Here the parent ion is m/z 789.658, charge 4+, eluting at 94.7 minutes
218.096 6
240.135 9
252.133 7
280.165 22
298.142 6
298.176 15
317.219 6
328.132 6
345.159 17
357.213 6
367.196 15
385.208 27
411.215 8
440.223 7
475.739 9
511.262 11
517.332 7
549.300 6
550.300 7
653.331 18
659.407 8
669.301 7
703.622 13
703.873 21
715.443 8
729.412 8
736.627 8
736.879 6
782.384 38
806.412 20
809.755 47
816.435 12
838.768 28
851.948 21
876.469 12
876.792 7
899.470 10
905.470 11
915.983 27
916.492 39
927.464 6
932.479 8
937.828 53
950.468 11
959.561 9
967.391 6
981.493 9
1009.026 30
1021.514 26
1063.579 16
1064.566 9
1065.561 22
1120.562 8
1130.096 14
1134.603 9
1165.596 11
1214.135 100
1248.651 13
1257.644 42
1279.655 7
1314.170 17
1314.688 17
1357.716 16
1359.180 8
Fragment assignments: 280.165 [int(PSL-H2O)], 298.176 [int(PSL)], 328.132 [b3-NH3], 345.159 [b3], 385.208 [int(PSLS)], 703.622 [y24^4+], 703.873 [y24^4+ isotope], 715.443 [y6], 809.755 [y20^3+], 816.435 [y13^2+], 838.768 [y21^3+], 851.948 [y14^2+], 876.469 [y22^3+], 905.470 [y23^3+], 915.983 [y15^2+], 916.492 [y15^2+ isotope], 937.828 [y24^3+], 959.561 [y8], 981.493 [y25^3+], 1009.026 [y16^2+], 1065.561 [y17^2+], 1130.096 [y18^2+], 1165.596 [y19^2+], 1214.135 [y20^2+], 1248.651 [y21-H2O^2+], 1257.644 [y21^2+], 1314.170 [y22^2+], 1357.716 [y23^2+]
Possible peptides: {"VNMPSLSPAELWQATNRWDLMGKELLR": "99%"}
PTMs: none | Formula: C140H223N39O40S2 | Calculated monoisotopic mass: 3154.6056 Da | Share of listed intensity explained: 64% | From protein: Probable proline--tRNA ligase, mitochondrial (PARS2, Q7L3T8) | Observed mass: 3154.603 Da
Apparently also in the isolation window: HLVM[+15.9949]GDIPAAVNAFQEAASLLGK/3 at m/z 790.08, with 317.219 [y3], 517.332 [y5], 659.407 [y7], 669.301 [b6], 782.384 [b7], 950.468 [b9], 1021.514 [b10], 1063.579 [y10]

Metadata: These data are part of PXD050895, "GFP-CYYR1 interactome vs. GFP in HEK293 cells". Sample origin: Homo sapiens. Experimental condition: strain: HEK293; material: cell lysate; extract: GFP-Trap affinity pull-down. Enzyme: trypsin. Tandem mass spectra were obtained on Q Exactive HF-X by means of HCD fragmentation.